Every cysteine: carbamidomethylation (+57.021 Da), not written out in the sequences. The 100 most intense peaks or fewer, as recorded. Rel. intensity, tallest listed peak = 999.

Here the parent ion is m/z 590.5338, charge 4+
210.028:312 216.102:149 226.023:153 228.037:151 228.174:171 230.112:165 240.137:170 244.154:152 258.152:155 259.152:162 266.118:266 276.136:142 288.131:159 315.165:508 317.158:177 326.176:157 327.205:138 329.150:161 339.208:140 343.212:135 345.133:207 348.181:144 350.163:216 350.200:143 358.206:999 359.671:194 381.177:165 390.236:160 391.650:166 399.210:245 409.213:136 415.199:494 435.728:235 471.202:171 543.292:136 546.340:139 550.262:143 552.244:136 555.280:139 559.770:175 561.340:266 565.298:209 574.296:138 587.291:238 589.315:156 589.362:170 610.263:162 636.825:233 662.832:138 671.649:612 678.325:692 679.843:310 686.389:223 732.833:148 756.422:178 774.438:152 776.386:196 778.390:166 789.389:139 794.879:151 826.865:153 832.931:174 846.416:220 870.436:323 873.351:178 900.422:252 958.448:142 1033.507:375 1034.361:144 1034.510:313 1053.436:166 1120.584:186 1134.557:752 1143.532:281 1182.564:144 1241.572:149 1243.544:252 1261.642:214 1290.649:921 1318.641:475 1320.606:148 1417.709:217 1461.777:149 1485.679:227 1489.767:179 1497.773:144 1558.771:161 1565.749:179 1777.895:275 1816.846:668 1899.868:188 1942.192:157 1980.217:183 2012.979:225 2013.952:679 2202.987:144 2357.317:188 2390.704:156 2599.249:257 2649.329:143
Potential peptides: {"AQFPVETNNGEHYWAEKPNK": "good, 90%"}
Mass error: +1.3 ppm; Intensity explained: 13%; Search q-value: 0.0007; From protein: Carnitine O-acetyltransferase, mitochondrial (CAT2, P32796); Position in protein: 35-54; Organism: Saccharomyces cerevisiae
Fragment ions: y3 = 358.206, b5 = 543.292, y17^3+ = 671.649, y6 = 686.389, y16^2+ = 958.448, y15 = 1816.846, y17 = 2012.979

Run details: Sample: Saccharomyces cerevisiae. Sample conditions: material: mitochondria. Protease for the digest: trypsin. Instrument = impact II. Processing: isotope clusters collapsed and converted to charge 1; other peaks left as measured.